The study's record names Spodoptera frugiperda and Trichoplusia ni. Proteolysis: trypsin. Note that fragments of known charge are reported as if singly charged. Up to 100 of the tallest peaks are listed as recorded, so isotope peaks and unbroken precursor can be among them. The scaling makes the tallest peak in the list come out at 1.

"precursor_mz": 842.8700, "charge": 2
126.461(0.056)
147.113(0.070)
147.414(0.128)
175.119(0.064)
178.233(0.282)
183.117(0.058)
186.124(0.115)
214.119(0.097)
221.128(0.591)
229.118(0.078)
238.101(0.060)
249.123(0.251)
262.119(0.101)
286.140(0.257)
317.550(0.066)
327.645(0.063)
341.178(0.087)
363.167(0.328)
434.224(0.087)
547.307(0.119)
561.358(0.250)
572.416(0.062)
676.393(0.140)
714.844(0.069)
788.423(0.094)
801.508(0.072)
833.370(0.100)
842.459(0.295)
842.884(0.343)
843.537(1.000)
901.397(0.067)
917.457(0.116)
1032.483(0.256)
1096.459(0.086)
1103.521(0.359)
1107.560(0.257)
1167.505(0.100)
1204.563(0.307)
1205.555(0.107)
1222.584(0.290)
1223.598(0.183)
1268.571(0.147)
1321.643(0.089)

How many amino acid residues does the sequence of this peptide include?
It contains 15 residues.

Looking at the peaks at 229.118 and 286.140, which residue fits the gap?
The step is 57.022; glycine (G) has residue mass 57.021 and matches it.

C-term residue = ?
Arginine (R).

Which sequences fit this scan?
LDGMTADEM(+15.99)SALMQR
Estimated confidence: secure

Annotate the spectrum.
y1 at 175.119; y3 at 434.224; y4 at 547.307; y9 at 1096.459; y10 at 1167.505; y11 at 1268.571; b2 at 229.118; b3 at 286.140; y8-CH4SO at 917.457; y9-CH4SO at 1032.483; y10-CH4SO at 1103.521; y11-CH4SO at 1204.563

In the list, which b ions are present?
b2 and b3.